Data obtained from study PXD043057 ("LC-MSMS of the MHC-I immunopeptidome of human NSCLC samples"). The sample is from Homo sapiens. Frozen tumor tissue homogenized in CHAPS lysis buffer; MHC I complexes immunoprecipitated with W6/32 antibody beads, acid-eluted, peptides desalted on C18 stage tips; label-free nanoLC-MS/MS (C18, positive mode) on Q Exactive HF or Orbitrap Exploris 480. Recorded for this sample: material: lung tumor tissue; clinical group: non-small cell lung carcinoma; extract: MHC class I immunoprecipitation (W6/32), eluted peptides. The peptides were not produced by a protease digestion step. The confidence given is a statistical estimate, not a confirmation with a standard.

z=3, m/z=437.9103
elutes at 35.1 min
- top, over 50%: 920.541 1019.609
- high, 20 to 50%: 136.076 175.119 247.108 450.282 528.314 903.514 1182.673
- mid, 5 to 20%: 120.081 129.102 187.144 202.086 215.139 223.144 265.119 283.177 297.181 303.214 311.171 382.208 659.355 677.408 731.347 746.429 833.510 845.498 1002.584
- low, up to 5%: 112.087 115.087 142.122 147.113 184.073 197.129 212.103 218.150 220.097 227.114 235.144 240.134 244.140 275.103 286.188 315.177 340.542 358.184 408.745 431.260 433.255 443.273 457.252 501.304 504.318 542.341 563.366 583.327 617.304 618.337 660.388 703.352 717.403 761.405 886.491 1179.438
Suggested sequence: EYVSRNIFKR, probability 0.99
Chemical formula: C59H94N18O16 | Mass error: -0.3 ppm | Matched intensity: 66% | Cleavages seen: 9 of 9 | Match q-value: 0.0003 | Protein match: Collagen alpha-3(VI) chain (COL6A3, P12111) | Protein's organism: Homo sapiens | Observed mass: 1310.709 Da | Residues whose order the peaks leave open: none
Assignments: 112.09: imm. R-NH3 | 120.08: imm. F | 136.08: imm. Y | 175.12: y1 | 244.14: internal SR | 265.12: a2 | 275.10: b2-H2O | 286.19: y2-NH3 | 303.21: y2 | 340.54: y8^3 | 358.18: internal SRN | 408.75: y6-NH3^2 | 433.26: y3-NH3 | 450.28: y3 | 457.25: internal VSRN | 501.30: y8-H2O^2 | 563.37: y4 | 583.33: y9-NH3^2 | 617.30: b5-H2O | 660.39: y5-NH3 | 677.41: y5 | 731.35: b6-H2O | 833.51: y6 | 903.51: y7-NH3 | 920.54: y7 | 1002.58: y8-NH3 | 1019.61: y8 | 1182.67: y9